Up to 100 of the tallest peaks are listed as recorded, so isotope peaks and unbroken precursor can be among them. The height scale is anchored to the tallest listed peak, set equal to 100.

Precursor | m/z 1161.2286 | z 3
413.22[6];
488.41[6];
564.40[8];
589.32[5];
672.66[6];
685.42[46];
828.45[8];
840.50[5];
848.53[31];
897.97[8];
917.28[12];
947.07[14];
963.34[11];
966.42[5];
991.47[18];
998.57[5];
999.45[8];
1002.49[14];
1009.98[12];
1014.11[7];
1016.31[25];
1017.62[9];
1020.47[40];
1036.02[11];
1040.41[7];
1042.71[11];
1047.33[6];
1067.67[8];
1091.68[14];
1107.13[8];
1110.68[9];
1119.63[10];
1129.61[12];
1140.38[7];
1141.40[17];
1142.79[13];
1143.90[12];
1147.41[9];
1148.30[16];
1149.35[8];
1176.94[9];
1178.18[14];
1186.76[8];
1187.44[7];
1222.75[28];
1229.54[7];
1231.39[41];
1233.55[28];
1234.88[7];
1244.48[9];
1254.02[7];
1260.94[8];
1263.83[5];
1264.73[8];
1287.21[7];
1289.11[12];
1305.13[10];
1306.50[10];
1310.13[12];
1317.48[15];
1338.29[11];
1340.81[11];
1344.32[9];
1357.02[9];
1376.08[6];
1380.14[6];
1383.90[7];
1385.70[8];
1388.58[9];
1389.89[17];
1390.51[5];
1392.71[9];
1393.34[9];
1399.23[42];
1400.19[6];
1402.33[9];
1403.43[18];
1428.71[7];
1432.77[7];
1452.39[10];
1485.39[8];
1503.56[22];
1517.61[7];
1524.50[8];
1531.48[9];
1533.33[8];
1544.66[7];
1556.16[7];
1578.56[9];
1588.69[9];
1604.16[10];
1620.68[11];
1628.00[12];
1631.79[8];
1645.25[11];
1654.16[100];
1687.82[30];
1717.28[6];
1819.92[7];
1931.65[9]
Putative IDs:
1. AEVFDVANAVLDGTDAVMLSAETAAGDYPENAVR [probable]
Elemental formula: C149H233N39O55S
Precursor error: +8.2 ppm
Intensity explained: 46%
Peak annotations: y6 (685.42); y7 +Y (848.53); y8 +D (963.34); y9 +G (1020.47); y10 +A (1091.68); y12 +TA (1263.83); y13 +E (1392.71); y17 2+ (897.97); y20 2+ +DAV (1040.41); y22 2+ +GT (1119.63); y23 2+ +D (1176.94); y24 2+ +L (1233.55); b9 (917.28); b11 +VL (1129.61); b12 +D (1244.48); b15 +GTD (1517.61); b16 +A (1588.69); b17 +V (1687.82); b19 2+ +ML (966.42); b20 2+ +S (1009.98); b25 2+ (1231.39); b28 2+ +GDY (1399.23); b33 2+ (1654.16); y9-H2O (1002.49); b8-H2O (828.45); b10-H2O (998.57); b10-NH3 (999.45); b14-NH3 (1385.70); b25-H2O 2+ (1222.75); b33-H2O 2+ (1645.25)

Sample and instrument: Organisms in this study: Bathymodiolus thermophilus and Bathymodiolus azoricus. Sample conditions: material: gill tissue. The protein sample was treated with trypsin for digestion. Fragment masses are of low resolution, good to about 0.5 m/z.